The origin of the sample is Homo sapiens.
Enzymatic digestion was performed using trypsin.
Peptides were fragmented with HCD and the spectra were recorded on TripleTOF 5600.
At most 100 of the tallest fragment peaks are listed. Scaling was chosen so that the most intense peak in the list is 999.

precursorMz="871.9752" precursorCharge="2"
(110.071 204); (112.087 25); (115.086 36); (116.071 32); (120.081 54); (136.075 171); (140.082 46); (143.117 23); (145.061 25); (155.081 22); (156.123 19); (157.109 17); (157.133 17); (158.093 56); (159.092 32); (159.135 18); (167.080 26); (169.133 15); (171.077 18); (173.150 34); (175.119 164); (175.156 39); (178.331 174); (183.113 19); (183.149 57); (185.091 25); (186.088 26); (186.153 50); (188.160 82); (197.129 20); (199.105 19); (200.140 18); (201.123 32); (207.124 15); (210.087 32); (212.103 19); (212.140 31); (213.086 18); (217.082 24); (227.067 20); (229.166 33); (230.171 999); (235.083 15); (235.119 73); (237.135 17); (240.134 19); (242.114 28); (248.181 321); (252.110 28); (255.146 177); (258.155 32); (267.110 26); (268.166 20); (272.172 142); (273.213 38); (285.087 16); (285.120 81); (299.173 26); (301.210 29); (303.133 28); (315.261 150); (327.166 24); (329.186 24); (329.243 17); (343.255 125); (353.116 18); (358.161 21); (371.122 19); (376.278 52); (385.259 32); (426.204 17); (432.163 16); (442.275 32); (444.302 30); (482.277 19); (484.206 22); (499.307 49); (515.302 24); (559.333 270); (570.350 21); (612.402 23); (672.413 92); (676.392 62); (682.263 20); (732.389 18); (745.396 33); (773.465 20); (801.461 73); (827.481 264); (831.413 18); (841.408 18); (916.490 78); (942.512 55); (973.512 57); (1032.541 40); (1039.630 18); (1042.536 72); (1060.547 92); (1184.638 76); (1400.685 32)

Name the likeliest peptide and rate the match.
[+229.1629]-ITDIEN[+0.9840]GSLANIPR
Confidence: 90%

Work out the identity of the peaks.
230.171 is cleaved tag, 559.333 is b3, 827.481 is y8, 255.146 is y2-NH3, 175.119 is y1, 315.261 is a1, 272.172 is y2, 343.255 is b1, 672.413 is b4, 1060.547 is b8, 916.490 is b6, 1184.638 is y11, 801.461 is b5, 1042.536 is b8-H2O, 973.512 is b7, 158.093 is y1-NH3, 942.512 is y9, 499.307 is y4, 385.259 is y3, 1400.685 is y13, 444.302 is b2, 299.173 is int. LAN, 112.087 is immonium R-NH3, 329.186 is int. GSLA, 358.161 is int. DIE, 570.350 is y5, 773.465 is a5, 482.277 is y4-NH3, 157.109 is y1-H2O

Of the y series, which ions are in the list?
y1, y2, y3, y4, y5, y8, y9, y11 and y13.